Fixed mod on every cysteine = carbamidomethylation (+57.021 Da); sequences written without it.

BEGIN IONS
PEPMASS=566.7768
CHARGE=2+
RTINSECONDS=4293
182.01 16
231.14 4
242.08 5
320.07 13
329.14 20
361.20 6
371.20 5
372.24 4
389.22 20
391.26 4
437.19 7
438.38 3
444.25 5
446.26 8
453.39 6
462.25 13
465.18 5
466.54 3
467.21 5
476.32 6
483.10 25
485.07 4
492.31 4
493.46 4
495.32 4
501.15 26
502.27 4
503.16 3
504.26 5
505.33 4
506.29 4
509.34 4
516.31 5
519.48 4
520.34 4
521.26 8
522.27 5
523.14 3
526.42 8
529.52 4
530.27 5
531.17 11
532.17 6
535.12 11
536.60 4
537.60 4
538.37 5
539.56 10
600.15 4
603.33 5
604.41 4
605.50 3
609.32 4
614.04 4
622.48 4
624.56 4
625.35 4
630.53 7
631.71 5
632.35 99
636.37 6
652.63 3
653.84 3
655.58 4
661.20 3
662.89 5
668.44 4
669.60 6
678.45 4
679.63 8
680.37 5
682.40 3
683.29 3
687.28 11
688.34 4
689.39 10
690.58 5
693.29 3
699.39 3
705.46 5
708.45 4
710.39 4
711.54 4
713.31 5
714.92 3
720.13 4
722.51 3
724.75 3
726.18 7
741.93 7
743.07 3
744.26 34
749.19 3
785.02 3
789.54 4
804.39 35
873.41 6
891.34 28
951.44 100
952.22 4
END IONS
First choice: KIFGWGDFY - high, 99%
Modifications: none; Formula: C58H73N11O13; Theoretical neutral mass: 1131.5389 Da; Error: +0.1 ppm; Cleavages seen: 7 of 8; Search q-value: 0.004; Residues the ladder does not order: K1-I2
Interpreted peaks:
m/z 182.01: y1
m/z 242.08: b2
m/z 329.14: y2
m/z 361.20: a3
m/z 371.20: b3-H2O
m/z 389.22: b3
m/z 444.25: y3
m/z 446.26: b4
m/z 483.10: y4-H2O
m/z 501.15: y4
m/z 502.27: y4 M+1
m/z 632.35: b5
m/z 687.28: y5
m/z 688.34: y5 M+1
m/z 689.39: b6
m/z 690.58: b6 M+1
m/z 744.26: y6
m/z 804.39: b7
m/z 891.34: y7
m/z 951.44: b8

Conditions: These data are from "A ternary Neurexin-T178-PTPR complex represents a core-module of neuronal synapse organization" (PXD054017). Organisms in this study: Mus musculus and Rattus norvegicus. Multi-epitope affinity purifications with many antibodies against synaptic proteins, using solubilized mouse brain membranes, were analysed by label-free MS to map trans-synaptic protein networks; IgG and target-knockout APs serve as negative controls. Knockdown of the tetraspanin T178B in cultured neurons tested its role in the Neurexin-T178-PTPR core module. Conditions of this sample: material: brain membrane fraction; treatment: affinity purification with anti-NXPH3; method: Orbitrap Elite, CID top10. Cleaved with trypsin. The experiment used CID for fragmentation. Fragments were measured at unit resolution, so match them within 0.5 m/z.